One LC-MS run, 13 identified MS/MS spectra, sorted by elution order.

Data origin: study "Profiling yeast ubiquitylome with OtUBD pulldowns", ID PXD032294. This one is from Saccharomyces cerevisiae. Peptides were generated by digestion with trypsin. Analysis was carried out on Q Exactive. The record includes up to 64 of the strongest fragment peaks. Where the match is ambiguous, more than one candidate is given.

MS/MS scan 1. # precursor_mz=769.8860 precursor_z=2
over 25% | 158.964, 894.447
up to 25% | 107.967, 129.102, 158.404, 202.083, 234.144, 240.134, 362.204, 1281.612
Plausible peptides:
#1 KENSSVTGTTATAGSK (90%)
Calculated monoisotopic mass: 1537.7584 Da
Backbone bonds with an ion: 4 of 15
Measured neutral mass: 1537.757 Da
Peak labels:
* 234.144 = y2 +SK
* 362.204 = y4 +AG
* 894.447 = y10
* 1281.612 = y14
* 129.102 = y1-H2O
* 240.134 = b2-H2O

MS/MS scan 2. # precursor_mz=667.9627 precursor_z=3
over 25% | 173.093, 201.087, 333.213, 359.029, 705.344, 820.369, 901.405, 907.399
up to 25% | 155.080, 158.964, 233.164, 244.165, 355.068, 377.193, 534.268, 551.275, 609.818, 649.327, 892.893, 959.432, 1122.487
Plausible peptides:
#1 AENAQQHTNTSDAADDSVK (90%)
Calculated monoisotopic mass: 2000.8672 Da
Backbone bonds with an ion: 6 of 18
Measured neutral mass: 2000.866 Da
Peak labels:
* 333.213 = y3 +SVK
* 705.344 = y7
* 820.369 = y8 +D
* 907.399 = y9 +S
* 1122.487 = y11 +NT
* 901.405 = y17++
* 201.087 = b2 +AE
* 892.893 = y17-NH3++
* 173.093 = a2

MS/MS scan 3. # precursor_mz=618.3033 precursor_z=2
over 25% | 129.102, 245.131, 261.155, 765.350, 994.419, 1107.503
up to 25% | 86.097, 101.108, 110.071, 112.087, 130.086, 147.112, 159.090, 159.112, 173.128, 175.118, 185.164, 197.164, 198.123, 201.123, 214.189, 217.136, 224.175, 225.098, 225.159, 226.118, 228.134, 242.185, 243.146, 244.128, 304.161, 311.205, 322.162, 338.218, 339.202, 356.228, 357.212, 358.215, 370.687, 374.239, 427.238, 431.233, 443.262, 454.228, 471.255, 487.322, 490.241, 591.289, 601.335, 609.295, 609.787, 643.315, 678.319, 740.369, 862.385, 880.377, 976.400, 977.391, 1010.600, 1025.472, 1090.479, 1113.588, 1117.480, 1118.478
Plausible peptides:
#1 KLNDSSTWER (99%)
Calculated monoisotopic mass: 1234.5942 Da
Backbone bonds with an ion: 9 of 9
Measured neutral mass: 1234.592 Da
Peak labels:
* 175.118 = y1 +R
* 304.161 = y2 +E
* 490.241 = y3 +W
* 591.289 = y4 +T
* 678.319 = y5 +S
* 765.350 = y6 +S
* 880.377 = y7 +D
* 994.419 = y8 +N
* 1107.503 = y9 +L
* 242.185 = b2 +KL
* 356.228 = b3 +N
* 471.255 = b4 +D
* 977.391 = y8-NH3
* 1090.479 = y9-NH3
* 224.175 = b2-H2O
* 225.159 = b2-NH3
* 338.218 = b3-H2O
* 339.202 = b3-NH3
* 454.228 = b4-NH3
* 101.108 = a1
* 214.189 = a2
* 443.262 = a4
* 609.295 = precursor-H2O++
* 609.787 = precursor-NH3++
* 228.134 = int(LN)
* 86.097 = imm L/I
* 112.087 = imm R-NH3
* 159.090 = imm W

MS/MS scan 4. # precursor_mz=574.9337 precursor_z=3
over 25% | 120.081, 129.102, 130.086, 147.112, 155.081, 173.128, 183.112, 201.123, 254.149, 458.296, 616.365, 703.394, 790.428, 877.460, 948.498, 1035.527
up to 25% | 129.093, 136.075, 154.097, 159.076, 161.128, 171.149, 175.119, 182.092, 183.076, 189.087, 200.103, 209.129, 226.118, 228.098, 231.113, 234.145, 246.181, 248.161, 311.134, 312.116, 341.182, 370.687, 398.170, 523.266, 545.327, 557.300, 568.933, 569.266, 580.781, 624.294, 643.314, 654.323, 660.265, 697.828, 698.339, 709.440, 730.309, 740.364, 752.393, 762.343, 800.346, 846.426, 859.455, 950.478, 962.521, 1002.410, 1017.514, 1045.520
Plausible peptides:
#1 QAEFSDAQGEREEVK (99%)
Calculated monoisotopic mass: 1721.7857 Da
Backbone bonds with an ion: 8 of 14
Measured neutral mass: 1721.779 Da
Peak labels:
* 147.112 = y1 +K
* 246.181 = y2 +V
* 846.426 = y7
* 1045.520 = y9 +AQ
* 523.266 = y9++
* 580.781 = y10++ +D
* 624.294 = y11++ +S
* 697.828 = y12++ +F
* 762.343 = y13++ +E
* 200.103 = b2 +QA
* 129.102 = y1-H2O
* 130.086 = y1-NH3
* 182.092 = b2-H2O
* 183.076 = b2-NH3
* 311.134 = b3-H2O
* 312.116 = b3-NH3
* 660.265 = b6-H2O
* 730.309 = b13-H2O++
* 568.933 = precursor-H2O+++
* 569.266 = precursor-NH3+++
* 120.081 = imm F

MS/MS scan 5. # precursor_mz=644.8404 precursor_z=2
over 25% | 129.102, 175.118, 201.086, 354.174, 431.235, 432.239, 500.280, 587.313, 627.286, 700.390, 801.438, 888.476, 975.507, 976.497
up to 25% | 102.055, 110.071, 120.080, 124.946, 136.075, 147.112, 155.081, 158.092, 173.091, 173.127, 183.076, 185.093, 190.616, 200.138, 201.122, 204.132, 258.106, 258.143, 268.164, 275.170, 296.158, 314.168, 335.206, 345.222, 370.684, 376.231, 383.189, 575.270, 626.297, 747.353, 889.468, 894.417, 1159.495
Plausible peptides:
#1 EAISSTISPQQK (99%)
Calculated monoisotopic mass: 1287.6670 Da
Backbone bonds with an ion: 9 of 11
Measured neutral mass: 1287.666 Da
Peak labels:
* 147.112 = y1 +K
* 275.170 = y2 +Q
* 500.280 = y4 +PQ
* 587.313 = y5 +S
* 700.390 = y6 +I
* 801.438 = y7 +T
* 888.476 = y8 +S
* 975.507 = y9 +S
* 201.086 = b2 +EA
* 314.168 = b3 +I
* 129.102 = y1-H2O
* 258.143 = y2-NH3
* 183.076 = b2-H2O
* 296.158 = b3-H2O
* 383.189 = b4-H2O
* 102.055 = a1
* 173.091 = a2
* 173.127 = int(IS-CO)
* 185.093 = int(SP)
* 201.122 = int(IS)
* 354.174 = int(PQQ)

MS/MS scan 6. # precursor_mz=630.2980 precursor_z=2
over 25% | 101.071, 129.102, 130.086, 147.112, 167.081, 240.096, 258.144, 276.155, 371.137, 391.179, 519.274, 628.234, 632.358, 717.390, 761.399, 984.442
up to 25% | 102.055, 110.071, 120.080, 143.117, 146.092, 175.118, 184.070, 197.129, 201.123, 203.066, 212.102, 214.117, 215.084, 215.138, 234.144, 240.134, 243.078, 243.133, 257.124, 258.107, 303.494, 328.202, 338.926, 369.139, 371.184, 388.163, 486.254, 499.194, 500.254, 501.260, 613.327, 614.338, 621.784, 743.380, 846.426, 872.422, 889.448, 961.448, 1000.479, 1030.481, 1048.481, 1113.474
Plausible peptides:
#1 (pyro)-QMQQELKDEK (99%)
Calculated monoisotopic mass: 1258.5864 Da
Backbone bonds with an ion: 8 of 9
Measured neutral mass: 1258.581 Da
Peak labels:
* 147.112 = y1 +K
* 276.155 = y2 +E
* 391.179 = y3 +D
* 519.274 = y4 +K
* 632.358 = y5 +L
* 761.399 = y6 +E
* 889.448 = y7 +Q
* 243.078 = b2 +(pyro)-QM
* 371.137 = b3 +Q
* 499.194 = b4 +Q
* 628.234 = b5 +E
* 984.442 = b8 +LKD
* 1113.474 = b9 +E
* 129.102 = y1-H2O
* 130.086 = y1-NH3
* 258.144 = y2-H2O
* 501.260 = y4-H2O
* 614.338 = y5-H2O
* 743.380 = y6-H2O
* 872.422 = y7-NH3
* 1000.479 = y8-NH3
* 500.254 = y8-H2O++
* 215.084 = a2
* 621.784 = precursor-NH3++
* 215.138 = int(EL-CO)
* 240.096 = int(QE-H2O)
* 243.133 = int(EL)
* 257.124 = int(QQ)
* 258.107 = int(QE)
* 388.163 = int(MQQ)
* 486.254 = int(ELKD)
* 101.071 = imm Q
* 102.055 = imm E

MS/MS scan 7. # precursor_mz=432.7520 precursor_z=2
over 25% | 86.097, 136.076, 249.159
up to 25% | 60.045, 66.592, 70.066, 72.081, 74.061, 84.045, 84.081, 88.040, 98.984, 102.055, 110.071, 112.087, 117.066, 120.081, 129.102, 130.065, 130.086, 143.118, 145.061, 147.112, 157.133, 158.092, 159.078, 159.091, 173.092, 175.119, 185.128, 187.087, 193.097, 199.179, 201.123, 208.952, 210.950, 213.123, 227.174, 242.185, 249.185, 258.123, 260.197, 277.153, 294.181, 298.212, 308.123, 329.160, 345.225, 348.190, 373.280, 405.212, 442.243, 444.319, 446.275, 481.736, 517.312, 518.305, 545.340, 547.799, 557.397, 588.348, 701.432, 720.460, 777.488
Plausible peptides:
#1 YIAAWLK (99%)
Calculated monoisotopic mass: 863.4905 Da
Backbone bonds with an ion: 6 of 6
Measured neutral mass: 863.489 Da
Peak labels:
* 147.112 = y1 +K
* 260.197 = y2 +L
* 446.275 = y3 +W
* 517.312 = y4 +A
* 588.348 = y5 +A
* 701.432 = y6 +I
* 277.153 = b2 +YI
* 348.190 = b3 +A
* 129.102 = y1-H2O
* 130.086 = y1-NH3
* 242.185 = y2-H2O
* 249.159 = a2
* 157.133 = int(IA-CO)
* 185.128 = int(IA)
* 258.123 = int(AW)
* 329.160 = int(AAW)
* 442.243 = int(IAAW)
* 84.081 = imm K-NH3
* 86.097 = imm L/I
* 136.076 = imm Y
* 159.091 = imm W

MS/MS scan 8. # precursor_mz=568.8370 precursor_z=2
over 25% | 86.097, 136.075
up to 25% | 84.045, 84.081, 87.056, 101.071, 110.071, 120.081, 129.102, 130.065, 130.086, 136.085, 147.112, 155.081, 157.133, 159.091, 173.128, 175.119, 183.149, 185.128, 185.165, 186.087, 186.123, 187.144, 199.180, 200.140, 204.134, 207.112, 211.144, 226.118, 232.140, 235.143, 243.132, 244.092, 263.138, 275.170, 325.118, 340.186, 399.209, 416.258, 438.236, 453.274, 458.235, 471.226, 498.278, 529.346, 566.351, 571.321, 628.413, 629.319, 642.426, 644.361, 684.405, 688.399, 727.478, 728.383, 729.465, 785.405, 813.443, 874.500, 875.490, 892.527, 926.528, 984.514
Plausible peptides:
#1 LPIELIPEGR (99%)
Calculated monoisotopic mass: 1135.6601 Da
Backbone bonds with an ion: 7 of 9
Measured neutral mass: 1135.659 Da
Peak labels:
* 175.119 = y1 +R
* 232.140 = y2 +G
* 458.235 = y4 +PE
* 571.321 = y5 +I
* 684.405 = y6 +L
* 813.443 = y7 +E
* 926.528 = y8 +I
* 211.144 = b2 +LP
* 453.274 = b4 +IE
* 566.351 = b5 +L
* 183.149 = a2
* 340.186 = int(PIE)
* 84.045 = imm E-H2O
* 86.097 = imm L/I

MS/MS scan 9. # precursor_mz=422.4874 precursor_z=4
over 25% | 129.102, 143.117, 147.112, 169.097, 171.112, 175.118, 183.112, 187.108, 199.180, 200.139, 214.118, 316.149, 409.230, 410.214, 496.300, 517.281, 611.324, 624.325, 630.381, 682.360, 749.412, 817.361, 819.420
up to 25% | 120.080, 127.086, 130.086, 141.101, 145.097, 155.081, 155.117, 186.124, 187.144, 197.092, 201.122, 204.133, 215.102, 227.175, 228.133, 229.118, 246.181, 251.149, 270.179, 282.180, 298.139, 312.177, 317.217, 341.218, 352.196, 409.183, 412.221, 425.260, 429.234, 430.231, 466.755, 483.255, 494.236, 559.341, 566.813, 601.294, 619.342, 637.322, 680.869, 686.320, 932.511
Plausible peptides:
#1 VNILDVTLHADAIHR (99%)
Calculated monoisotopic mass: 1685.9213 Da
Backbone bonds with an ion: 13 of 14
Measured neutral mass: 1685.920 Da
Peak labels:
* 175.118 = y1 +R
* 312.177 = y2 +H
* 425.260 = y3 +I
* 496.300 = y4 +A
* 611.324 = y5 +D
* 682.360 = y6 +A
* 819.420 = y7 +H
* 410.214 = y7++
* 932.511 = y8 +L
* 466.755 = y8++
* 517.281 = y9++ +T
* 566.813 = y10++ +V
* 624.325 = y11++ +D
* 680.869 = y12++ +L
* 214.118 = b2 +VN
* 197.092 = b2-NH3
* 186.124 = a2
* 183.112 = int(VT-H2O)
* 187.108 = int(DV-CO)
* 199.180 = int(IL-CO)
* 200.139 = int(NI-CO)
* 201.122 = int(VT)
* 215.102 = int(DV)
* 227.175 = int(IL)
* 228.133 = int(NI)
* 229.118 = int(LD)
* 251.149 = int(LH)
* 298.139 = int(DVT-H2O)
* 316.149 = int(DVT)
* 341.218 = int(NIL)
* 352.196 = int(TLH)
* 429.234 = int(LDVT)

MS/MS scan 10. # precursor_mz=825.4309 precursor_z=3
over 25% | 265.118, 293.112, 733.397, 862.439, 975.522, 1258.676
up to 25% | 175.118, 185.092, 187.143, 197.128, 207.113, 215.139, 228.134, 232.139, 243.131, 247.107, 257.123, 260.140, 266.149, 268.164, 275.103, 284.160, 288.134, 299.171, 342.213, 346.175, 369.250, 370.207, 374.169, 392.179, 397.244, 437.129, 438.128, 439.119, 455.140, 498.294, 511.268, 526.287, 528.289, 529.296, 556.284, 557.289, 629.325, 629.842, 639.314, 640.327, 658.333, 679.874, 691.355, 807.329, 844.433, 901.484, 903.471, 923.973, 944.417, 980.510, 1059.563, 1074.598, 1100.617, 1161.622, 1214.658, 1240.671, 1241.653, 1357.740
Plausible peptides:
#1 INMGVITGDM(ox)LVNAKPLPASFNR (90%)
Calculated monoisotopic mass: 2473.2821 Da
Backbone bonds with an ion: 8 of 22
Measured neutral mass: 2473.271 Da
Peak labels:
* 175.118 = y1 +R
* 691.355 = y6
* 346.175 = y6++
* 901.484 = y8 +PL
* 1100.617 = y10 +AK
* 1214.658 = y11 +N
* 923.973 = y17++
* 980.510 = y18++ +I
* 228.134 = b2 +IN

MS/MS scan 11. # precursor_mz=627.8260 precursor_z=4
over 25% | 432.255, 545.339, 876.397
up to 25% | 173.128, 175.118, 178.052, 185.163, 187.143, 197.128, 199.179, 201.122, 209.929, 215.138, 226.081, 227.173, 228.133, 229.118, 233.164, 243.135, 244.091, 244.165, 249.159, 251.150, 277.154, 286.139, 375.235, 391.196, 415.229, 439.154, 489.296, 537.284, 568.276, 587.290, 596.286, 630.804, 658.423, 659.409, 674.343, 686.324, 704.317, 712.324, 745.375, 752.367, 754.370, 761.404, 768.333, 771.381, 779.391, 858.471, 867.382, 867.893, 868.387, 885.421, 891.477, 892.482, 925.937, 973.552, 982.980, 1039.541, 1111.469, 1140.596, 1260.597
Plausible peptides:
#1 KVNENWNVEDGHITDVLLGSLR (90%)
Calculated monoisotopic mass: 2507.2769 Da
Backbone bonds with an ion: 8 of 21
Measured neutral mass: 2507.275 Da
Peak labels:
* 175.118 = y1 +R
* 375.235 = y3 +SL
* 432.255 = y4 +G
* 545.339 = y5 +L
* 658.423 = y6 +L
* 771.381 = b6
* 885.421 = b7 +N
* 876.397 = b15++
* 925.937 = b16++ +V
* 415.229 = y4-NH3
* 568.276 = b5-NH3
* 868.387 = b7-NH3
* 867.893 = b15-NH3++
* 173.128 = int(SL-CO)
* 187.143 = int(IT-CO)
* 197.128 = int(IT-H2O)
* 199.179 = int(LL-CO)
* 201.122 = int(SL)
* 215.138 = int(IT)
* 226.081 = int(NE-H2O)
* 227.173 = int(LL)
* 229.118 = int(VE)
* 244.091 = int(NE)
* 251.150 = int(HI)
* 439.154 = int(EDGH)

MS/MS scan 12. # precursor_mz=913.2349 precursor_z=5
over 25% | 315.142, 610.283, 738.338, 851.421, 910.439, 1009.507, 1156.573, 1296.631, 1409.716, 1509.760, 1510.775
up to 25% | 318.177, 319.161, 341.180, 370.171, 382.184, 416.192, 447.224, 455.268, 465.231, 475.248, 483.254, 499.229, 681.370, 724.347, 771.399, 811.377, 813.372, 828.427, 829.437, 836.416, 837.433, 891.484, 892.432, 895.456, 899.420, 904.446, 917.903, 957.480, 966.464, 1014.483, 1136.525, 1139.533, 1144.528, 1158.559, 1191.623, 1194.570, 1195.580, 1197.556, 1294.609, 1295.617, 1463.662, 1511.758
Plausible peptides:
#1 DNVPFHTVVFPGSQLGTEENWTM(ox)LHHLNTTEYLQYENGK (90%)
Calculated monoisotopic mass: 4561.1285 Da
Backbone bonds with an ion: 11 of 38
Measured neutral mass: 4561.138 Da
Peak labels:
* 318.177 = y3 +NGK
* 447.224 = y4 +E
* 610.283 = y5 +Y
* 738.338 = y6 +Q
* 851.421 = y7 +L
* 1014.483 = y8 +Y
* 1197.556 = y19++
* 811.377 = b7
* 910.439 = b8 +V
* 1009.507 = b9 +V
* 1156.573 = b10 +F
* 499.229 = y8-NH3++
* 892.432 = b8-H2O
* 1139.533 = b10-NH3
* 370.171 = int(PGSQ)
* 382.184 = int(PFH)
* 483.254 = int(PGSQL)
* 681.370 = int(PFHTVV)

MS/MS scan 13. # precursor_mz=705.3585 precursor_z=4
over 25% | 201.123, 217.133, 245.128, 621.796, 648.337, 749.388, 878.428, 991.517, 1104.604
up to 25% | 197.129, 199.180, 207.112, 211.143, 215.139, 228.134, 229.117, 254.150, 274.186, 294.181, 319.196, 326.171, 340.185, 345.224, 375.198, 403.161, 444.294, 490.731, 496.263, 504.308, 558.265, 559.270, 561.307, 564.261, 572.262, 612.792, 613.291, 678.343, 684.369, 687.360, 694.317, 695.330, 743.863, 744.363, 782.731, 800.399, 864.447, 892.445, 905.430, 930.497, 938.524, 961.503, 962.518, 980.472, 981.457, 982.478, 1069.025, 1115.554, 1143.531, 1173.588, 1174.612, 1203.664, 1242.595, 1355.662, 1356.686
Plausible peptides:
#1 DLPFPLENQHNFYVLIETSGSNKR (90%)
Calculated monoisotopic mass: 2817.4086 Da
Backbone bonds with an ion: 10 of 23
Measured neutral mass: 2817.405 Da
Peak labels:
* 561.307 = y5
* 648.337 = y6 +S
* 749.388 = y7 +T
* 375.198 = y7++
* 878.428 = y8 +E
* 991.517 = y9 +I
* 496.263 = y9++
* 1104.604 = y10 +L
* 1203.664 = y11 +V
* 1173.588 = y20++
* 782.731 = y20+++
* 229.117 = b2 +DL
* 326.171 = b3 +P
* 201.123 = a2
* 211.143 = int(LP)
* 217.133 = int(PF-CO)
* 245.128 = int(PF)
* 340.185 = int(PLE)